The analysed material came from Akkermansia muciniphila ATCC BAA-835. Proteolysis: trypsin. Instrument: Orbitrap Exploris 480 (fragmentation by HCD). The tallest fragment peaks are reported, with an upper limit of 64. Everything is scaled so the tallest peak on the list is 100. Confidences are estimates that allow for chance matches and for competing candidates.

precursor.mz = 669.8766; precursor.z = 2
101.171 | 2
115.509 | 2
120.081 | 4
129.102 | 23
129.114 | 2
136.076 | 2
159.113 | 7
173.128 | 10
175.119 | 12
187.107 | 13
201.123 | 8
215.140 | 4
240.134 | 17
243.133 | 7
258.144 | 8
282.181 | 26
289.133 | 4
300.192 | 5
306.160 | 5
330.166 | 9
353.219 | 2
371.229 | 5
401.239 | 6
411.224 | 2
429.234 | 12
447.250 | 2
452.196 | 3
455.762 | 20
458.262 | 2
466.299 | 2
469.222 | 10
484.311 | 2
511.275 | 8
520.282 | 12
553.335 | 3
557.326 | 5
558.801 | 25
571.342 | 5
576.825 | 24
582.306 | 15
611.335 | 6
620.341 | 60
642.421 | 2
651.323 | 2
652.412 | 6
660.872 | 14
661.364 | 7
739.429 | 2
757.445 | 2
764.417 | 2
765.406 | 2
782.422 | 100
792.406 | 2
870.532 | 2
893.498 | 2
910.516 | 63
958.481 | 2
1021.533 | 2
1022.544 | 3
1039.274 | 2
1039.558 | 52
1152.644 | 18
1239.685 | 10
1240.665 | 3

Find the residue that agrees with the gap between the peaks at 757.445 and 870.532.
Gap of 113.087 observed, consistent with residue mass 113.084 for leucine or isoleucine (L/I).

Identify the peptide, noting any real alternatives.
VSLEKLSLYMR (confidence 99%)

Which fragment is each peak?
y1 175.119, y2 306.160, y3 469.222, y4 582.306, y6 782.422, y7 910.516, y7(2+) 455.762, y8 1039.558, y8(2+) 520.282, y9 1152.644, y9(2+) 576.825, y10 1239.685, y10(2+) 620.341, b2 187.107, b3 300.192, b4 429.234, b5 557.326, b7 757.445, b8 870.532, y2-17 289.133, y3-17 452.196, y5-18 651.323, y6-18 764.417, y7-17 893.498, y7-17(2+) 447.250, y8-18(2+) 511.275, y10-18(2+) 611.335, b3-18 282.181, b4-18 411.224, b7-18 739.429, a2 159.113, a4 401.239, precursor-18(2+) 660.872, precursor-17(2+) 661.364, internal-SL-28 173.128, internal-SL 201.123, internal-LE-28 215.140, internal-EK-18 240.134, internal-LE 243.133, internal-EK 258.144, internal-SLE 330.166, internal-LEK-18 353.219, internal-LEK 371.229, internal-SLEK 458.262, internal-LEKL 484.311, imm R 129.114, imm Y 136.076

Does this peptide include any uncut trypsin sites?
The sequence shows 1: after K5.